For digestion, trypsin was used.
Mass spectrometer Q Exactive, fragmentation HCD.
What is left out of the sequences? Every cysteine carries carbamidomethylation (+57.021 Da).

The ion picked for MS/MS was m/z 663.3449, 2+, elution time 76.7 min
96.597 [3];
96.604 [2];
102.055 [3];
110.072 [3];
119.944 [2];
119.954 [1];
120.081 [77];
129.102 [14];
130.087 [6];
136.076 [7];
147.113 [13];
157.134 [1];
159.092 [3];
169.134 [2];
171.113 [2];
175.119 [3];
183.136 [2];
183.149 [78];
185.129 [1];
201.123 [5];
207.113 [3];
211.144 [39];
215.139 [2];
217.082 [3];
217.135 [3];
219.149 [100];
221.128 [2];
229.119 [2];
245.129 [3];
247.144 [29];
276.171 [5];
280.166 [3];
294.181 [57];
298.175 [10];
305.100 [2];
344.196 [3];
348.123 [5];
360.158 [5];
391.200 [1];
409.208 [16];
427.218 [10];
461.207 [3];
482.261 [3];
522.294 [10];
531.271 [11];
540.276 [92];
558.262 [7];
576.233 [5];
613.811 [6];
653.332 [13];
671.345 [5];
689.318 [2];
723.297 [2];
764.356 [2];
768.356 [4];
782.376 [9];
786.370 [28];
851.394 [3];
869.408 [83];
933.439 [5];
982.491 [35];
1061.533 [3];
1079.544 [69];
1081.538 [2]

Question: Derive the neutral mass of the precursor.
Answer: Mass (neutral) 1324.675 Da, computed as (m/z − 1.00728) × 2.

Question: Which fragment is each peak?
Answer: 102.055 immonium E | 120.081 immonium F | 129.102 y1-H2O | 130.087 y1-NH3 | 147.113 y1 | 183.149 int(PL-CO) | 201.123 int(LS) | 211.144 int(PL) | 217.082 int(SE) | 217.135 int(FP-CO) | 219.149 a2 | 229.119 int(LD) | 245.129 int(FP) | 247.144 b2 | 276.171 y2-H2O | 280.166 int(PLS-H2O) | 294.181 y2 | 298.175 int(PLS) | 344.196 b3 | 348.123 int(SEM) | 360.158 int(MLD) | 391.200 y3-H2O | 409.208 y3 | 427.218 int(PLSE) | 461.207 int(LSEM) | 522.294 y4 | 531.271 y9-H2O(2+) | 540.276 y9(2+) | 558.262 int(PLSEM) | 613.811 y10(2+) | 653.332 y5 | 671.345 int(PLSEML) | 782.376 y6 | 851.394 y7-H2O | 869.408 y7 | 982.491 y8 | 1061.533 y9-H2O | 1079.544 y9

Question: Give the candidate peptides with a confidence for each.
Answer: VFPLSEMLDFK, 99%

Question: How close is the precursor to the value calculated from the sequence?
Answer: Taking 663.3441 as the calculated m/z, the error equals +1.2 ppm.

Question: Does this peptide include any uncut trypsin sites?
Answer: None present.

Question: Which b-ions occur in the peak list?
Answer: b2 and b3.